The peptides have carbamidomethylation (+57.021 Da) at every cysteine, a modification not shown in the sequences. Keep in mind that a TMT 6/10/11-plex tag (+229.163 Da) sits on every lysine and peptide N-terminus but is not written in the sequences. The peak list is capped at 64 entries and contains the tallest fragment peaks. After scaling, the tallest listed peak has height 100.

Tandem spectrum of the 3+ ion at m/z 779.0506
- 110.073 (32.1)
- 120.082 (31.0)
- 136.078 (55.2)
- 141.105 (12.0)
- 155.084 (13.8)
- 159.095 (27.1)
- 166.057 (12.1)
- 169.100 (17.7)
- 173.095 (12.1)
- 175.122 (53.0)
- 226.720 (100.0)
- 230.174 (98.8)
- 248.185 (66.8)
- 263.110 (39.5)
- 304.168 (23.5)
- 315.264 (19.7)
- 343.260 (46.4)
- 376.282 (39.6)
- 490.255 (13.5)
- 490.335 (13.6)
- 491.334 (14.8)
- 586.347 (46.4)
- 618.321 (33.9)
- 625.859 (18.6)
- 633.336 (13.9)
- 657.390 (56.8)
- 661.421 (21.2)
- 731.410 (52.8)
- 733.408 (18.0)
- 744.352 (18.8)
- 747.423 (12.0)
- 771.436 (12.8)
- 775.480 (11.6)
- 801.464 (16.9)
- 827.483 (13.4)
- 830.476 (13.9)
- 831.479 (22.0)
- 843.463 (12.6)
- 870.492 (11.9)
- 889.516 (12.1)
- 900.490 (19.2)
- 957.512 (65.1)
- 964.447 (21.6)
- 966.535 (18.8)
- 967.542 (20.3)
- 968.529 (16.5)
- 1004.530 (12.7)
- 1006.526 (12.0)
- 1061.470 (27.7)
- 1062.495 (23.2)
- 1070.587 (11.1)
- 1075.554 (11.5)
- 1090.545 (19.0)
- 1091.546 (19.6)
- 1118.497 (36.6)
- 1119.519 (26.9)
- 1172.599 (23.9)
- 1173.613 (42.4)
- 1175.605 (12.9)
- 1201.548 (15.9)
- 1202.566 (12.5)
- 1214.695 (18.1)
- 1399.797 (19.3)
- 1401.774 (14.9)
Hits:
1. NLEAWGGLM[+15.9949]GPGYNYYER (98%)
Molecular formula: C103[13C]4H152N25[15N]O31S
Calculated monoisotopic mass: 2334.0942 Da
Precursor error: +15.3 ppm
Explained intensity: 37%
Bonds covered: 12 of 17
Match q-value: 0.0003
Order not shown by the fragments: N1-E3, G12-Y13, N14-Y16
Peaks accounted for:
Y immonium: 136.078
W immonium: 159.095
y1: 175.122
tag ion: 230.174
y2: 304.168
b3: 586.347
b4: 657.390
y5: 744.352
b5: 843.463
b6: 900.490
b7: 957.512
y7: 964.447
y8: 1061.470
b8: 1070.587
y9: 1118.497
y9 13C: 1119.519
y10-CH4SO: 1201.548
y10-CH4SO 13C: 1202.566

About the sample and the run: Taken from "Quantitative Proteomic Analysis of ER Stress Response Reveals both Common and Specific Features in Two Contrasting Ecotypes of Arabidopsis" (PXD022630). Material from Arabidopsis thaliana was analysed. Sample conditions: material: whole seedlings. Protein cleavage by trypsin. For these measurements the instrument was Q Exactive and fragmentation was done by HCD.